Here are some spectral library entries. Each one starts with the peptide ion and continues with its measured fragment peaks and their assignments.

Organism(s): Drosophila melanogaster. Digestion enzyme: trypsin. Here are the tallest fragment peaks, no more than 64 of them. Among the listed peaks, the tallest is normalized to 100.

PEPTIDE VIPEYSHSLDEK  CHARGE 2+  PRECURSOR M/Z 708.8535
[110.072]=12 imm H;
[129.104]=25 y1-H2O;
[130.088]=9 y1-NH3;
[136.077]=6 imm Y;
[147.115]=16 y1;
[175.122]=9;
[185.167]=74 a2;
[199.110]=31 internal PE-CO;
[201.127]=7 internal SL;
[213.162]=18 b2;
[215.142]=5;
[218.153]=7;
[225.102]=7 internal SH;
[227.105]=36 internal PE;
[231.101]=10;
[246.183]=6;
[258.148]=28 y2-H2O;
[263.107]=5;
[276.160]=32 y2;
[344.186]=12;
[350.141]=5;
[390.171]=11 internal PEY;
[406.202]=8;
[453.220]=9;
[478.309]=8;
[480.188]=7;
[506.927]=5;
[540.252]=7;
[554.262]=7 y9^2;
[569.258]=6;
[586.272]=8;
[591.308]=15 y5;
[593.783]=12 y10-H2O^2;
[602.786]=100 y10^2;
[614.269]=15 internal PEYSH;
[641.452]=7;
[641.579]=6;
[669.313]=5;
[682.346]=9;
[701.303]=6 internal PEYSHS;
[703.319]=9;
[728.367]=16 y6;
[729.999]=5;
[796.401]=6;
[814.378]=10;
[815.399]=22 y7;
[832.362]=12;
[837.803]=5;
[837.991]=6;
[882.460]=7;
[911.399]=6;
[929.411]=40;
[971.898]=6;
[978.466]=43 y8;
[1004.389]=5;
[1058.459]=12;
[1059.446]=6;
[1076.472]=7;
[1107.504]=21 y9;
[1186.560]=8 y10-H2O;
[1188.614]=6;
[1204.563]=66 y10;
[1357.067]=5;
[1357.469]=8
Certainty: almost certain